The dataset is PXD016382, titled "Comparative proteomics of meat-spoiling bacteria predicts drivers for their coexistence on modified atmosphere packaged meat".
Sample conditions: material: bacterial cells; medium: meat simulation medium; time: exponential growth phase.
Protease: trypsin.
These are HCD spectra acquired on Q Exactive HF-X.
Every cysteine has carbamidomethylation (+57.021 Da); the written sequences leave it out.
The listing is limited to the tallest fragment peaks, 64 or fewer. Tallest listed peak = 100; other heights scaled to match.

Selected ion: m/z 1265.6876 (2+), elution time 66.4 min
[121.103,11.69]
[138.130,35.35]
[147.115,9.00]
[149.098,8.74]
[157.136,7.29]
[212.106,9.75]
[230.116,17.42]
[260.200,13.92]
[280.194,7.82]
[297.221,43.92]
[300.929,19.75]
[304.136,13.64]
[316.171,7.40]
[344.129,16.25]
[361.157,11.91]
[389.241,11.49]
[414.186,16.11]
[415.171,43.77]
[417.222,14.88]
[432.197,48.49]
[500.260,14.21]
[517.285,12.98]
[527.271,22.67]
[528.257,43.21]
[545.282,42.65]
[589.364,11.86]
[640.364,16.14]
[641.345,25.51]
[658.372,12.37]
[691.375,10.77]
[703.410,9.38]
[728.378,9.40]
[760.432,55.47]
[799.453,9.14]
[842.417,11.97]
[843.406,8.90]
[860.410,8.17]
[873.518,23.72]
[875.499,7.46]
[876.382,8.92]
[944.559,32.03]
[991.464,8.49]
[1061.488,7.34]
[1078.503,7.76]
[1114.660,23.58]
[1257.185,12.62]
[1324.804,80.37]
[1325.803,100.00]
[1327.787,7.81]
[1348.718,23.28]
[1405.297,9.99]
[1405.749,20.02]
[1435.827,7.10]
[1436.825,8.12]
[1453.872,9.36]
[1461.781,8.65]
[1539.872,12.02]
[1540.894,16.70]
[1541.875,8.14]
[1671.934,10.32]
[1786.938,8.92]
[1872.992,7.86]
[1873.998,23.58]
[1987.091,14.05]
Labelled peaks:
- 147.115: y1
- 212.106: b2-H2O
- 230.116: b2
- 260.200: y2
- 304.136: internal-TMA
- 316.171: internal-MAI
- 344.129: b3-NH3
- 361.157: b3
- 389.241: y3
- 414.186: b4-H2O
- 415.171: b4-NH3
- 417.222: internal-TMAI
- 432.197: b4
- 517.285: a5
- 527.271: b5-H2O
- 528.257: b5-NH3
- 545.282: b5
- 589.364: y5
- 640.364: b6-H2O
- 641.345: b6-NH3
- 658.372: b6
- 703.410: y6
- 728.378: b7-NH3
- 760.432: y7
- 842.417: b8-H2O
- 843.406: b8-NH3
- 873.518: y8
- 944.559: y9
- 991.464: b9
- 1061.488: b10-NH3
- 1078.503: b10
- 1114.660: y11
- 1257.185: parent-NH3^2+
- 1324.804: y13
- 1325.803: y13 M+1
- 1435.827: y14-NH3
- 1436.825: y14-NH3 M+1
- 1539.872: y15
- 1872.992: y18
Candidates:
1. QTMAIISDMSQPLGLAIGNSLEIK [almost certain]
Modified residues: none; Formula: C109H188N28O36S2; Mass error: +16.8 ppm; Matched intensity: 71%; Bond coverage: 17 of 23; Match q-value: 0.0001; Protein's organism: Carnobacterium maltaromaticum; Precursor neutral mass: 2529.361 Da; Order taken from the database: Q1-T2, S7-M9, P12-L13, G14-L15, S20-L21